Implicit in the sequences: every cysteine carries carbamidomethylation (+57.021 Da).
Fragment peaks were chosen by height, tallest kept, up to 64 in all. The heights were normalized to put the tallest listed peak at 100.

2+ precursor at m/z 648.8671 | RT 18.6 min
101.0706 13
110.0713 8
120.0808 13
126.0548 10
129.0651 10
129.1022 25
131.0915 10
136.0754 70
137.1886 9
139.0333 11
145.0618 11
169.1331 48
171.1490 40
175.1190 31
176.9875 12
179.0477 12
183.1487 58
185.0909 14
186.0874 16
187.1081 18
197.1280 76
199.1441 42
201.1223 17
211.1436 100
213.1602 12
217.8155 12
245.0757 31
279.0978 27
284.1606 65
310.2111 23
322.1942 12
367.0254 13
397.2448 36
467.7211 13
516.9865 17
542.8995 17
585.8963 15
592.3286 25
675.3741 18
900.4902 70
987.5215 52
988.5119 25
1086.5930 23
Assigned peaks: 101.0706 -> imm(Q) | 175.1190 -> y1 | 183.1487 -> a2 | 211.1436 -> b2 | 284.1606 -> internal-PVS | 310.2111 -> b3 | 397.2448 -> b4 | 592.3286 -> y11²⁺ | 675.3741 -> y6 | 900.4902 -> y8 | 987.5215 -> y9 | 1086.5930 -> y10
Candidate peptides:
#1 LPVSPQNTVSVR, 99%
Calculated mass: 1295.7197 Da
Error: -0.1 ppm
Explained intensity: 43%
Bonds covered: 6 of 11
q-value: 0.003
Termini: one end was not made by the enzyme

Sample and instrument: The specimen is from Xenopus laevis. Sample details: material: egg extract replicating chromatin; fraction: band 09. The digest was prepared with trypsin. The peptides were measured on Orbitrap Fusion Lumos.